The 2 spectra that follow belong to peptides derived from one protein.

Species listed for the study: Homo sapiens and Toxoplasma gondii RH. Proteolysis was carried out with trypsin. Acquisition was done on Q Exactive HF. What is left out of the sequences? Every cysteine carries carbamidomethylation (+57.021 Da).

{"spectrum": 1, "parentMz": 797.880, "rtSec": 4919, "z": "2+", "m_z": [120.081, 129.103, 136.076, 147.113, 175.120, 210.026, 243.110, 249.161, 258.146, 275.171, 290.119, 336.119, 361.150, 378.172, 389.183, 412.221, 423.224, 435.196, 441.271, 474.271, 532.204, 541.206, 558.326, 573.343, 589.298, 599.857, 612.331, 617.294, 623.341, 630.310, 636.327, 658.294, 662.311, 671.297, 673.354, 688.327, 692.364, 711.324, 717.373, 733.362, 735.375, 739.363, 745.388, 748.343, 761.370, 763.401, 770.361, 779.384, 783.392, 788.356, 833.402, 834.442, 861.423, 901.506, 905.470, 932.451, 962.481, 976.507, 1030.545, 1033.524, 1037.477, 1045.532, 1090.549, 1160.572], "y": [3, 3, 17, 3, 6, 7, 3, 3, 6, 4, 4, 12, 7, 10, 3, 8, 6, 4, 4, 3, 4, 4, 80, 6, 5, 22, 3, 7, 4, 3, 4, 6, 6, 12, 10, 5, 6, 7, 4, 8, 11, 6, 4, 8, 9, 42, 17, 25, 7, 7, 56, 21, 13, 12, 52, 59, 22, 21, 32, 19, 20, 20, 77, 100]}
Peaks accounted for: 147.11 (y1 +K) | 275.17 (y2 +Q) | 558.33 (y5 +PSV) | 673.35 (y6 +D) | 932.45 (y8 +VC) | 1045.53 (y9 +I) | 1160.57 (y10 +D) | 630.31 (y11²⁺ +V) | 336.12 (b3 +GDY) | 129.10 (y1-H2O) | 258.15 (y2-NH3) | 532.20 (b5-H2O) | 412.22 (internal PSVQ) | 136.08 (Y immonium)
Candidate: GDYVDIVCDPSVQK (prob. 99%)

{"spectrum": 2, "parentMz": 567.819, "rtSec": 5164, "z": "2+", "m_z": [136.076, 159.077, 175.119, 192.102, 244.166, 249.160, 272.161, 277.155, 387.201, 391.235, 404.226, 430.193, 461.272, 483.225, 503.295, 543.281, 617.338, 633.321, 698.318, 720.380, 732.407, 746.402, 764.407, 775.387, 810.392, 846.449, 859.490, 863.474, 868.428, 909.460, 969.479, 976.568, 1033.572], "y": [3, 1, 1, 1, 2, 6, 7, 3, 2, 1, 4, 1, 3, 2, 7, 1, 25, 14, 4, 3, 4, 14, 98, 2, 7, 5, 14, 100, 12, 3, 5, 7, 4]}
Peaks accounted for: 175.12 (y1 +R) | 404.23 (y3 +TQ) | 503.30 (y4 +V) | 617.34 (y5 +N) | 764.41 (y6 +F) | 863.47 (y7 +V) | 976.57 (y8 +I) | 159.08 (b2 +TG) | 272.16 (b3 +I) | 387.20 (y3-NH3) | 746.40 (y6-H2O) | 846.45 (y7-NH3) | 244.17 (a3)
Candidate: TGIVFNVTQR (prob. 99%)

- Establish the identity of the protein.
  Ribosomal protein L21, putative (BN1205_006195, A0A125YMU1, Toxoplasma gondii).

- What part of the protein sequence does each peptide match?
  GDYVDIVCDPSVQK (37-50), TGIVFNVTQR (61-70).

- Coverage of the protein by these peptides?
  Coverage: 24 of 157 residues, 15%.